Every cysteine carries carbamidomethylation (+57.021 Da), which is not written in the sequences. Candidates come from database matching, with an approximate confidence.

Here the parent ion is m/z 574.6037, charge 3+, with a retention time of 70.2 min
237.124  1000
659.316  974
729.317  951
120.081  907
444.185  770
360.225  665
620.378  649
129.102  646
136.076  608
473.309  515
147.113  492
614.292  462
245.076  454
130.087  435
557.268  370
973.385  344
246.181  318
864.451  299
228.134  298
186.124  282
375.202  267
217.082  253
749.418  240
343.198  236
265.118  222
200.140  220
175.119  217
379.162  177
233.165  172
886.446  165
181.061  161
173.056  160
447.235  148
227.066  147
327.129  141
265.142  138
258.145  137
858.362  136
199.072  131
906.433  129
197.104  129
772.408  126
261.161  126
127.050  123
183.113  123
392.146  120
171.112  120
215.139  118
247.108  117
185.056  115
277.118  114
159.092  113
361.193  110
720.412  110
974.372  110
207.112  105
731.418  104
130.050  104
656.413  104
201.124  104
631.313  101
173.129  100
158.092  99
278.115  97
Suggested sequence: GRDDLGDEDEFINVK
Posterior probability: 99%
Mods: none; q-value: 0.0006; Order not shown by the fragments: G1-D4
Fragment matches:
m/z 120.081: immonium F
m/z 129.102: y1-H2O
m/z 130.087: y1-NH3
m/z 147.113: y1
m/z 171.112: internal LG
m/z 173.056: internal GD
m/z 197.104: b2-NH3
m/z 200.140: internal IN-CO
m/z 217.082: internal DE-CO
m/z 227.066: internal DE-H2O
m/z 228.134: internal IN
m/z 233.165: internal FI-CO
m/z 245.076: internal DE
m/z 246.181: y2
m/z 261.161: internal FI
m/z 277.118: internal EF
m/z 343.198: y3-NH3
m/z 360.225: y3
m/z 375.202: internal FIN
m/z 392.146: internal DEF
m/z 444.185: b4
m/z 473.309: y4
m/z 557.268: b5
m/z 614.292: b6
m/z 620.378: y5
m/z 729.317: b7
m/z 749.418: y6
m/z 858.362: b8
m/z 864.451: y7
m/z 973.385: b9

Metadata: Conditions of this sample: organism: Clostridium kluyveri-dominated enrichment culture; material: cell pellet; medium: mineral medium. The proteins underwent trypsin digestion. Instrument: Q Exactive (fragmentation by HCD).